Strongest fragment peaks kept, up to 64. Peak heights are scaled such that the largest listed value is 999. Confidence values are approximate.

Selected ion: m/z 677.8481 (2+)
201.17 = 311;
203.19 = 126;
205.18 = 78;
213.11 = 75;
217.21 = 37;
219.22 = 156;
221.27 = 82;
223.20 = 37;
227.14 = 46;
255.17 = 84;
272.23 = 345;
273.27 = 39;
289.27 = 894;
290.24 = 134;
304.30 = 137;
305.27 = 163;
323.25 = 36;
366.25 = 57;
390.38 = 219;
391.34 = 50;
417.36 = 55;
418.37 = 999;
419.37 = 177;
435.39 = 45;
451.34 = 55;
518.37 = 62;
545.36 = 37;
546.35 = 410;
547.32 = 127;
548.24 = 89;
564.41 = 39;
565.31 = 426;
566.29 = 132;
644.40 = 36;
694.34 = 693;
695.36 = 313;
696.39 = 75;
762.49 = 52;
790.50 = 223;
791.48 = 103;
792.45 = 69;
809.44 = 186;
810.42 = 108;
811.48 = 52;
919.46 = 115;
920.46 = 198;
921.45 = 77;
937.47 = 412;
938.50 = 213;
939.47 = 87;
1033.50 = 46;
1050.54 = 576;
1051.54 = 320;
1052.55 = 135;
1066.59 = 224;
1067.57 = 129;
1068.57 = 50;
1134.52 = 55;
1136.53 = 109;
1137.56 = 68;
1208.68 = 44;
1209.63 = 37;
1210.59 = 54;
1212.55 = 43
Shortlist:
#1 [+304.2054]-LQDEFENR: confident
Modified residues: an iTRAQ 8-plex tag on the N-terminus; Error: -1.1 ppm; Bond coverage: 5 of 7; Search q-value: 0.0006
Peak identities:
ion	m/z
y2-NH3	272.23
y2	289.27
a1	390.38
b1	418.37
b1 isotope	419.37
a2	518.37
b2	546.35
y4	565.31
y4 isotope	566.29
b3-NH3	644.40
y5	694.34
y5 isotope	695.36
a4	762.49
b4	790.50
b4 isotope	791.48
y6	809.44
y6 isotope	810.42
y7-H2O or b5-H2O	919.46
y7-NH3 or b5-NH3	920.46
y7	937.47
y7 isotope	938.50
b6	1066.59
b6 isotope	1067.57

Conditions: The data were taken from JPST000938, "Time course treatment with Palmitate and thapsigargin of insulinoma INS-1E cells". The sample material stems from Rattus rattus. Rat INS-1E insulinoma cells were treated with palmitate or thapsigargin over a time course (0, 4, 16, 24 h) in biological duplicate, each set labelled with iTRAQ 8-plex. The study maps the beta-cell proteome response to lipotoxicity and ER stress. The sample: material: INS-1E insulinoma cells; strain: INS-1E. Proteolysis: trypsin. These are CID spectra acquired on LTQ Orbitrap Velos. Fragment m/z values are accurate only to about 0.5.